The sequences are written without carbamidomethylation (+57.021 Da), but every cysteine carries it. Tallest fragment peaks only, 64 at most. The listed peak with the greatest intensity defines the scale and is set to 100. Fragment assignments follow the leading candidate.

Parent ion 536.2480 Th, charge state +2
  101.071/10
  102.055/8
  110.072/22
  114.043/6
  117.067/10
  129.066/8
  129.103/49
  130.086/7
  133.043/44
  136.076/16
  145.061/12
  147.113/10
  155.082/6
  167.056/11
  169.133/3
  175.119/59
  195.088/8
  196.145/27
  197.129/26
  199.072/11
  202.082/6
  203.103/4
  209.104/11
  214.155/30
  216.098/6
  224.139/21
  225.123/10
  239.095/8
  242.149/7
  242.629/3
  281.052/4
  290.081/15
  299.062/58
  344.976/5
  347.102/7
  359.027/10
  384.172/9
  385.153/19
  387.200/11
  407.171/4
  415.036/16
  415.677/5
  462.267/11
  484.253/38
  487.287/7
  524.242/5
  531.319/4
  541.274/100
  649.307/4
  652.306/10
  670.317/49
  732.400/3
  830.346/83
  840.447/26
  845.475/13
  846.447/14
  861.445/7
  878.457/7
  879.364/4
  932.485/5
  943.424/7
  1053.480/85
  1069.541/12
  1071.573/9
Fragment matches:
175.119: y1 +R
387.200: y3 +PD
484.253: y4 +P
242.629: y4++
541.274: y5 +G
670.317: y6 +E
830.346: y7 +C
415.677: y7++
943.424: y8 +L
242.149: b2 +QL
524.242: y5-NH3
652.306: y6-H2O
224.139: b2-H2O
225.123: b2-NH3
384.172: b3-H2O
385.153: b3-NH3
879.364: b8-H2O
101.071: a1
214.155: a2
155.082: internal GP
290.081: internal CE
347.102: internal CEG
102.055: imm(E)
133.043: imm(C(cam))
Peptide: QLCEGPPDR
Posterior probability: 0.99
PTMs: only the fixed ones; Formula: C43H70N14O16S; Error: -0.0 ppm; Intensity explained: 50%; Cleavages seen: 7 of 8; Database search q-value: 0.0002; Precursor neutral mass: 1070.481 Da; Residues the ladder does not order: P7-D8

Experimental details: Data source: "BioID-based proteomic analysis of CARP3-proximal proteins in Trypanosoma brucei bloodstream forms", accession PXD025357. Species: Trypanosoma brucei. Proteins were cut into peptides with trypsin. Instrument: Q Exactive. Charge deconvolution was applied to those fragments whose charge was readable.